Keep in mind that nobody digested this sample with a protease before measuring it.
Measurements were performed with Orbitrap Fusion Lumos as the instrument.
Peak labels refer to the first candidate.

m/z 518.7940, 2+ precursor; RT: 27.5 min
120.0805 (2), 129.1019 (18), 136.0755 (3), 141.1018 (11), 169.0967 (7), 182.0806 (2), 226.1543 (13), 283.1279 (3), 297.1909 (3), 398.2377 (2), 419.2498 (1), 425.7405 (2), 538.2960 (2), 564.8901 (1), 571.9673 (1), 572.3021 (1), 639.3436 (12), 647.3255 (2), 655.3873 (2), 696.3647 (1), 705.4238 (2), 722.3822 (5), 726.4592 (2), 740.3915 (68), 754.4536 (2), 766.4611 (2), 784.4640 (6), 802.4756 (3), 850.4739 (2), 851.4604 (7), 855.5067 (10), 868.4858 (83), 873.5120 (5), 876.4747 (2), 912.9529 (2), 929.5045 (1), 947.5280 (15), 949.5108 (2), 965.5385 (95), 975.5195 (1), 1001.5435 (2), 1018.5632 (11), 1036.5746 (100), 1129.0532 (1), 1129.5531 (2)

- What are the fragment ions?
  136.0755 = immonium Y; 141.1018 = a2; 169.0967 = b2; 182.0806 = y1; 226.1543 = internal-PK; 283.1279 = y2; 297.1909 = b3; 398.2377 = b4; 419.2498 = b8-18^2; 425.7405 = y7-18^2; 538.2960 = y4; 639.3436 = y5; 655.3873 = b6; 722.3822 = y6-18; 726.4592 = a7; 740.3915 = y6; 754.4536 = b7; 850.4739 = y7-18; 851.4604 = y7-17; 855.5067 = b8; 868.4858 = y7; 947.5280 = y8-18; 965.5385 = y8; 1036.5746 = p

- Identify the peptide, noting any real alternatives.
  1) APKTTRVTY [0.99]

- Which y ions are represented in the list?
  y1, y2, y4, y5, y6, y7 and y8.

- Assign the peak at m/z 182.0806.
  At m/z 182.0806: y1, corresponding to the last residue (Y), charge 1+.